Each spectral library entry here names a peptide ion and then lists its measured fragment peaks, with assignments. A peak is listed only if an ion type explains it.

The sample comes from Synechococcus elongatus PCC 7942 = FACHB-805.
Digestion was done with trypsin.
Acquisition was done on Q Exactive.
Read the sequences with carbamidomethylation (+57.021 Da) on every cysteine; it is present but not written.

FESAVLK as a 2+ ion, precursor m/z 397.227
102.055:38(imm E) 120.081:999(imm F) 129.102:100(y1-H2O+) 130.086:58(y1-NH3+) 147.113:85(y1+)
159.076:42(int SA) 242.186:23(y2-H2O+) 249.123:143(a2+) 258.145:107(int SAV) 260.197:117(y2+)
270.109:29(int ESA-H2O) 277.118:30(b2+) 288.119:40(int ESA) 359.266:19(y3+) 387.188:18(int ESAV)
517.334:74(y5+) 646.376:35(y6+)
Probability correct: 0.98

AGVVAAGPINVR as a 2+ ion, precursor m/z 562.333
143.118:107(int VA-CO) 155.082:131(int GP) 171.113:200(int VA) 175.119:203(y1+) 200.103:106(int AAG)
228.134:728(b3+) 299.171:292(int VAAG) 299.207:176(a4+) 327.203:102(b4+) 371.203:76(y3-NH3+)
398.239:81(b5+) 598.367:261(y5+) 655.388:736(y6+) 726.425:823(y7+) 797.462:999(y8+)
896.530:270(y9+)
Probability correct: 0.99